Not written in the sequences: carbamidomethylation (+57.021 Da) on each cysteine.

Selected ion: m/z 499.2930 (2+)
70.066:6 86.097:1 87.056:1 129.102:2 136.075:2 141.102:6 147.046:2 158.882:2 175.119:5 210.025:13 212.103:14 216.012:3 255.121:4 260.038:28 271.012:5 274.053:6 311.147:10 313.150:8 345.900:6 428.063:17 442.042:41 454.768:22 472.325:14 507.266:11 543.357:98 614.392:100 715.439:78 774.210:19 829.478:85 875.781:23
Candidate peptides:
#1 APNTAAAILR (confidence 0.99)
Modifications: none | Elemental formula: C43H76N14O13 | Precursor error: -0.2 ppm | Bond coverage: 6 of 9 | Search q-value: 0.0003 | Observed mass: 996.571 Da
Ion assignments: 175.119: y1, 472.325: y4, 543.357: y5, 614.392: y6, 715.439: y7, 829.478: y8, 454.768: y9-H2O²⁺, 141.102: a2, 212.103: internal-PN, 313.150: internal-PNT, 70.066: P immonium, 86.097: L/I immonium, 87.056: N immonium

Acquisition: Protease used: trypsin. MS/MS acquired on Q Exactive.